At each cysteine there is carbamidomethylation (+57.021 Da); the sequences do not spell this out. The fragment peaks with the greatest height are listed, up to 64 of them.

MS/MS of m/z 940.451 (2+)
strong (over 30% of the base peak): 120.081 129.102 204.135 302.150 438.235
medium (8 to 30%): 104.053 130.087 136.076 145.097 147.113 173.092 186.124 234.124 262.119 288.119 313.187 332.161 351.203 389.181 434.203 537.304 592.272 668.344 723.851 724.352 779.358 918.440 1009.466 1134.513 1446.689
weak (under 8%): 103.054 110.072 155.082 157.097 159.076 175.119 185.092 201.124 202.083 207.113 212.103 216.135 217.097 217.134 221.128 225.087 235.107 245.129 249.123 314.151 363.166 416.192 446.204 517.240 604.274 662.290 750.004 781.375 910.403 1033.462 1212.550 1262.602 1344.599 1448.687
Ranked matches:
- ATFNPSKTDSYMVSFGK (prob. 0.99)
Calculated mass: 1878.8822 Da; Backbone bonds with an ion: 12 of 16; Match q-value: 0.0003; Precursor neutral mass: 1878.887 Da
Identified fragments: 147.113 is y1 +K, 204.135 is y2 +G, 351.203 is y3 +F, 438.235 is y4 +S, 537.304 is y5 +V, 668.344 is y6 +M, 918.440 is y8 +SY, 1033.462 is y9 +D, 517.240 is y9^2+, 1134.513 is y10 +T, 1262.602 is y11 +K, 1446.689 is y13 +PS, 723.851 is y13^2+, 173.092 is b2 +AT, 434.203 is b4 +FN, 1212.550 is b11, 129.102 is y1-18, 130.087 is y1-17, 186.124 is y2-18, 155.082 is b2-18, 302.150 is b3-18, 416.192 is b4-18, 145.097 is a2, 157.097 is int PS-28, 185.092 is int PS, 207.113 is int SF-28, 212.103 is int NP, 216.135 is int SK, 217.097 is int SF-18, 221.128 is int TF-28, 234.124 is int FN-28, 235.107 is int SF, 249.123 is int TF, 262.119 is int FN, 313.187 is int PSK, 363.166 is int TFN, 446.204 is int FNPS, 104.053 is Imm-M, 120.081 is Imm-F, 136.076 is Imm-Y, 724.352 is y13^2+ 13C

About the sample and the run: The sample was sourced from Macrostomum lignano. Conditions of this sample: strain: DV1. The digesting enzyme was trypsin. Instrument used: Q Exactive. Fragmentation used: HCD.